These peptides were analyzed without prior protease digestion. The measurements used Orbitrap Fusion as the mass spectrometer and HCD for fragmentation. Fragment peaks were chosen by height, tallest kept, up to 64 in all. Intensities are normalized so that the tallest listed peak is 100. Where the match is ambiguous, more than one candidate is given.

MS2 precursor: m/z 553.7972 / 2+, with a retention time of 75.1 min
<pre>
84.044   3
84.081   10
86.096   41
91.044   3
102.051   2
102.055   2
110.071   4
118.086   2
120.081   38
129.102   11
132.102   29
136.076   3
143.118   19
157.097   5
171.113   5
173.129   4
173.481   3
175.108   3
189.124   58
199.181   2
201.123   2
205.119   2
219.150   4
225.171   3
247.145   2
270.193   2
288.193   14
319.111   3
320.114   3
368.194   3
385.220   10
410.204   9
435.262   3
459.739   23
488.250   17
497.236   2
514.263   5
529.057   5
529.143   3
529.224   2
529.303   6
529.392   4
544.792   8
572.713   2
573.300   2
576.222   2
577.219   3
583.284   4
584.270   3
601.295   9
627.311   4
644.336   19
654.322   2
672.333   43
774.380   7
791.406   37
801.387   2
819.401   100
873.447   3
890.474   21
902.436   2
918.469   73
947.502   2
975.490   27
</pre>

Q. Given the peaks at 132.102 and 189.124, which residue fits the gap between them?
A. The step is 57.022; glycine (G) has residue mass 57.021 and matches it.

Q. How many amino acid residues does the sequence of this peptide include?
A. Peptide length = 10 residues.

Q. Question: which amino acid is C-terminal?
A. L/I = leucine or isoleucine.

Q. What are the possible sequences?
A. RLDESAFVGL
Conf.: very high, 99%

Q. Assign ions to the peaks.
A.
  84.04 immonium E-H2O
  86.10 immonium L/I
  102.06 immonium E
  120.08 immonium F
  129.10 VG-CO internal
  132.10 y1
  157.10 VG internal
  171.11 y2-H2O
  189.12 y2
  219.15 FV-CO internal
  247.15 FV internal
  270.19 b2
  288.19 y3
  368.19 b3-NH3
  385.22 b3
  410.20 b7²⁺
  435.26 y4
  459.74 b8²⁺
  488.25 b9²⁺
  497.24 b4-NH3
  514.26 b4
  544.79 prec-H2O²⁺
  573.30 a5
  583.28 b5-H2O
  584.27 b5-NH3
  601.30 b5
  644.34 a6
  654.32 b6-H2O
  672.33 b6
  791.41 a7
  801.39 b7-H2O
  819.40 b7
  890.47 a8
  918.47 b8
  947.50 a9
  975.49 b9

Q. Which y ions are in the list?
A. y1, y2, y3 and y4.

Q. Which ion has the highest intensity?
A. The peak at m/z 819.401 is assigned to b7, which represents the first 7 residues (RLDESAF), charge 1+.

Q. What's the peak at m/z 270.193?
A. Ion: b2. m/z: 270.193. Corresponds to the first 2 residues (RL), charge 1+.